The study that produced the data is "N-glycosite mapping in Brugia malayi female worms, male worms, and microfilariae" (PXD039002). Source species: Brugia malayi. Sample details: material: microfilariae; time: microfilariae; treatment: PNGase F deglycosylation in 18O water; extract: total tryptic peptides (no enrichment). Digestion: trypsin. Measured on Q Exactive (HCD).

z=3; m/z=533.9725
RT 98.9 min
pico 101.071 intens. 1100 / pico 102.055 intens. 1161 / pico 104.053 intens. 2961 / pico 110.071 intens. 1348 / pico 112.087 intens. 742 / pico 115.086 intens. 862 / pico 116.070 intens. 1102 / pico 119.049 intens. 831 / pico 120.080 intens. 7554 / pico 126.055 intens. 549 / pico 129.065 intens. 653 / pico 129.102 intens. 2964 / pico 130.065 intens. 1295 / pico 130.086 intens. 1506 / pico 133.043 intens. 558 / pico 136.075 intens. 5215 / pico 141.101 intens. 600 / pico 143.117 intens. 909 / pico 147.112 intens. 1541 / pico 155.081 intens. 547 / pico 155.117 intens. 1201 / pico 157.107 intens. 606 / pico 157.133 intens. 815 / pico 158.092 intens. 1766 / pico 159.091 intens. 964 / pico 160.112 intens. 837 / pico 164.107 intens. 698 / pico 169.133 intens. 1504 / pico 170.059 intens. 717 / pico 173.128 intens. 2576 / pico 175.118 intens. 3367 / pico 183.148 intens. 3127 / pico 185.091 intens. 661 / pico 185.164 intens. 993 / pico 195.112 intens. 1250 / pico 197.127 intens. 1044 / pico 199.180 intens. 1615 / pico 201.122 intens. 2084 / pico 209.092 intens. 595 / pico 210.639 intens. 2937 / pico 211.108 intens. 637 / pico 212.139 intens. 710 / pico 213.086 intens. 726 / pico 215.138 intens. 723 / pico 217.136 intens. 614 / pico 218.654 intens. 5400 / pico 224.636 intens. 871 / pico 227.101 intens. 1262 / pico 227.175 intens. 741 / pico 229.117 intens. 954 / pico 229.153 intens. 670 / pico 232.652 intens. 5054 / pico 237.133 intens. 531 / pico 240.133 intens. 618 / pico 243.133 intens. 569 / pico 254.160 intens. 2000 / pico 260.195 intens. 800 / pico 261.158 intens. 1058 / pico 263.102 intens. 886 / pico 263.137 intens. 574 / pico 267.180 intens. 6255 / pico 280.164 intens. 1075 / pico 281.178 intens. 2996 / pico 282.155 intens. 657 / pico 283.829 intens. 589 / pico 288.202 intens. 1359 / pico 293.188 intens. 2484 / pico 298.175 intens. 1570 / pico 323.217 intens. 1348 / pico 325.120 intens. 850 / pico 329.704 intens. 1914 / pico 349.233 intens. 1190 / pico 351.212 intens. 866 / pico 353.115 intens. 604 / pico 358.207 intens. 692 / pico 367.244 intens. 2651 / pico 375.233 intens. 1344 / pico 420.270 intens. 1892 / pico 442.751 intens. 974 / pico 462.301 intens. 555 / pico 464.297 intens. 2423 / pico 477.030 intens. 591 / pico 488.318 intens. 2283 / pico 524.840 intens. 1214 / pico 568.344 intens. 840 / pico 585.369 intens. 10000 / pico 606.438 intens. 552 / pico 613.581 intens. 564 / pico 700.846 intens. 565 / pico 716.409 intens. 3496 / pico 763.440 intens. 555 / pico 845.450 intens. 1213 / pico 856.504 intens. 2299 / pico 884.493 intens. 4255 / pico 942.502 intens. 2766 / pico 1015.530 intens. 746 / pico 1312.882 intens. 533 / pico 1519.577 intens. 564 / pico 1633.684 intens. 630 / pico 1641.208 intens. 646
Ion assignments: immonium E 102.055; immonium M 104.053; immonium R-NH3 112.087; y1-H2O 157.107; y1-NH3 158.092; y1 175.118; a2 183.148; b4++ 232.652; int. PLS-H2O 280.164; b5++ 281.178; y2 288.202; y5++ 293.188; int. PLS 298.175; b6++ 329.704; b3-H2O 349.233; int. PRP 351.212; y3-NH3 358.207; b3 367.244; y3 375.233; b8++ 442.751; b4 464.297; y4 488.318; y5-NH3 568.344; y5 585.369; y6 716.409; y7 845.450; a8 856.504; b8 884.493; y8 942.502; b9 1015.530
Matches:
* LPRPPPPEMPLSLR, probability 0.99
Mods: none
Precursor error: -0.6 ppm
Matched intensity: 43%
Source protein: Phosphate carrier protein, mitochondrial (Bm13762, A0A0H5SBT6)
Residues: 358-371
Residues whose order the peaks leave open: L1-R3